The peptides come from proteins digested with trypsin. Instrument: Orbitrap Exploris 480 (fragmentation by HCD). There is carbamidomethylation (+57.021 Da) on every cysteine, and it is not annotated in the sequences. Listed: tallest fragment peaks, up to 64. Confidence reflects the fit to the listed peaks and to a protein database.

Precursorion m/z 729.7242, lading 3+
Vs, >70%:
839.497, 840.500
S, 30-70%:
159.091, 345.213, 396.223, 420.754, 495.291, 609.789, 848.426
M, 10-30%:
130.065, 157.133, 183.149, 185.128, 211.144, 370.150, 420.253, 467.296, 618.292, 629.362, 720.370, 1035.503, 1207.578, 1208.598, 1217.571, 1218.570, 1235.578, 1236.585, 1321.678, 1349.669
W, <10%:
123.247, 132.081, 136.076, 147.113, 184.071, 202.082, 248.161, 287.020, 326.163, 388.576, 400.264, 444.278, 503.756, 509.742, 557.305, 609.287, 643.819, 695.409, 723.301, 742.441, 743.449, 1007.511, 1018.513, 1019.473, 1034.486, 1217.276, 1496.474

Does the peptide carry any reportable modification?
No modification to report.

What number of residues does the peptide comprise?
Number of residues: 19.

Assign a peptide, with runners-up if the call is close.
#1 LASREYQWNSIPIGQVPTK (prob. 99%)

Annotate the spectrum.
y8 13C 840.500
y8 839.497
b7 848.426
y3 345.213
PIGQV internal 495.291
PIGQ internal 396.223
imm W 159.091
IP-CO internal 183.149
y6 629.362
y8^2+ 420.253
b10 13C 1236.585
b10^2+ 618.292
b10-H2O 1217.571
b10 1235.578
b2 185.128
b6 720.370
a2 157.133
IP internal 211.144
a10 1207.578
b10-H2O^2+ 609.287
y4 444.278
imm Y 136.076
NS internal 202.082
b5 557.305
NS-H2O internal 184.071
y1 147.113
y7 742.441
y2 248.161

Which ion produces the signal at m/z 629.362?
That's y6 at m/z 629.362, in other words the last 6 residues (GQVPTK), charge 1+.

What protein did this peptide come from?
Uncharacterized protein LOC113503378 (LOC113503378, A0A7E5WK63), residues 503 to 521.

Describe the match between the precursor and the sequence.
theoretical_mz=729.7234; error=+1.1 ppm.

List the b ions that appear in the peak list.
b2, b5, b6, b7 and b10.